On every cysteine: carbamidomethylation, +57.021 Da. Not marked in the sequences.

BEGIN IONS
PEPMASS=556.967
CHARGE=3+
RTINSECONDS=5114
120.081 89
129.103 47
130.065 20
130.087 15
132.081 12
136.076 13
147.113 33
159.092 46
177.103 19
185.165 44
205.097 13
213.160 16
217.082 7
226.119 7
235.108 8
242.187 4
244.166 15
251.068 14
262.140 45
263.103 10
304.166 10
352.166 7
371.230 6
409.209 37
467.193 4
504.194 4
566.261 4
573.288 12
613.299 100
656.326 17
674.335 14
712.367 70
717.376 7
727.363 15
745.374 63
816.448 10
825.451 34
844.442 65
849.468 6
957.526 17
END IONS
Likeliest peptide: KLESDTAVIVGFFDK, 0.99
PTMs: none
Calculated monoisotopic mass: 1667.8770 Da
Bond coverage: 11 of 14
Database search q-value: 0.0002
Observed mass: 1667.879 Da
Order not fixed by the main ion series: K1-L2, S4-D5, G11-F12
Peak assignments:
- y1, 147.113
- y2, 262.140
- y3, 409.209
- y5, 613.299
- y6, 712.367
- y7, 825.451
- b2, 242.187
- b3, 371.230
- b5, 573.288
- b6, 674.335
- b7, 745.374
- b8, 844.442
- b9, 957.526
- y1-H2O, 129.103
- y1-NH3, 130.087
- b6-H2O, 656.326
- b7-H2O, 727.363
- a7, 717.376
- a8, 816.448
- GF-CO internal, 177.103
- VI-CO internal, 185.165
- GF internal, 205.097
- VI internal, 213.160
- ES internal, 217.082
- FD-CO internal, 235.108
- FD internal, 263.103
- VGF internal, 304.166
- GFF internal, 352.166
- GFFD internal, 467.193
- F immonium, 120.081

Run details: Proteolysis: trypsin. Instrument used: Q Exactive.